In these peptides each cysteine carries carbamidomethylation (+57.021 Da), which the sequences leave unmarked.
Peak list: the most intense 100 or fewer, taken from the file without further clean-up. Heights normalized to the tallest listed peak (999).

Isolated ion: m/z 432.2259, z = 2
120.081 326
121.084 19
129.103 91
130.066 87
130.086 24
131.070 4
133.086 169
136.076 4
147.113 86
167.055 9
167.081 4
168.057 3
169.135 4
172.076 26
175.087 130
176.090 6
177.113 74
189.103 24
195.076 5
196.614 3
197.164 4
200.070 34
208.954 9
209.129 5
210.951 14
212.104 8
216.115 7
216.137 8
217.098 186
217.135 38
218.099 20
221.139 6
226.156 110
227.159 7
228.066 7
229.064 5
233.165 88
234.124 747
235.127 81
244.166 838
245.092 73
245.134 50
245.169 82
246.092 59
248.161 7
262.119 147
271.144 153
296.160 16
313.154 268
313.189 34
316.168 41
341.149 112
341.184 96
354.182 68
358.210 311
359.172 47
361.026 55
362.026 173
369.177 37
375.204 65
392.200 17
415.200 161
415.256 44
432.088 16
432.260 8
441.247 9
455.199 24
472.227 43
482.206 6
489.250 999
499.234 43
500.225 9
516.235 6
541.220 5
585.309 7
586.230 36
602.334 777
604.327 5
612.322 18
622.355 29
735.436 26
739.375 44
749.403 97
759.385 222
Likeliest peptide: NFIMNPK, 0.99
Calculated monoisotopic mass: 862.4371 Da
Error: +0.2 ppm
Share of listed intensity explained: 66%
Backbone bonds with an ion: 6 of 6
Observed mass: 862.437 Da
Order not shown by the fragments: none
Assigned peaks:
147.113  y1
244.166  y2
358.210  y3
489.250  y4
602.334  y5
749.403  y6
262.119  b2
375.204  b3
129.103  y1-H2O
130.086  y1-NH3
226.156  y2-H2O
341.184  y3-NH3
472.227  y4-NH3
585.309  y5-NH3
245.092  b2-NH3
234.124  a2
212.104  internal NP
245.134  internal IM
246.092  internal MN
392.200  internal FIM
120.081  imm F
121.084  imm F iso1
227.159  y2-H2O iso1
235.127  a2 iso1
245.169  y2 iso1

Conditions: Organisms in this study: Spodoptera frugiperda and Trichoplusia ni. Proteins were proteolysed with trypsin. Fragments with a clear isotope pattern were recalculated as singly charged ions.